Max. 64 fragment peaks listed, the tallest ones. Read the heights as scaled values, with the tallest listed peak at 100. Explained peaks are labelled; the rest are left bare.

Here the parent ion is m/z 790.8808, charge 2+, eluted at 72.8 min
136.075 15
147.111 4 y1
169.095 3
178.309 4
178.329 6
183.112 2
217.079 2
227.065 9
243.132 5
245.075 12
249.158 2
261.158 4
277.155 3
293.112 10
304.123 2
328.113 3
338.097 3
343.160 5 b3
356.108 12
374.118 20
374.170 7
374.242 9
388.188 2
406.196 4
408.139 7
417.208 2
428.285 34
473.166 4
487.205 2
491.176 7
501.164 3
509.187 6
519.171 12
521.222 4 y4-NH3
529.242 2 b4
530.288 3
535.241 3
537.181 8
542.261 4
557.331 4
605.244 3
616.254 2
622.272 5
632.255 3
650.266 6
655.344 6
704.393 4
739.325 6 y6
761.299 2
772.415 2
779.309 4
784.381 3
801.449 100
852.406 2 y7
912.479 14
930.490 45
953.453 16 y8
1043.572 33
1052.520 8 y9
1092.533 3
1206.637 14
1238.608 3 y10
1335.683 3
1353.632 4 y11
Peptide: INDWVTISNEFDK (0.90)
PTMs: none
Mass error: -3.0 ppm
Bond coverage: 7 of 12
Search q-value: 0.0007
Taxon: Rhodotorula toruloides
Neutral mass: 1579.747 Da
Further peaks fit a co-eluting peptide: EDEYLEPFEPAIK (2+), giving 245.075 = b2, 374.118 = b3, 428.285 = y4, 537.181 = b4, 557.331 = y5, 650.266 = b5, 704.393 = y6, 779.309 = b6, 801.449 = y7, 930.490 = y8, 1043.572 = y9, 1206.637 = y10, 1335.683 = y11

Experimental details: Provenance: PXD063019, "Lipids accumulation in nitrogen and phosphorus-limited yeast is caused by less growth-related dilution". Species in the dataset: Yarrowia lipolytica and Rhodotorula toruloides. Sample details: strain: IFO0880; material: cells; method: label-free data-dependent acquisition, Orbitrap Fusion Lumos. Protease used: trypsin. How were the ions fragmented? By HCD.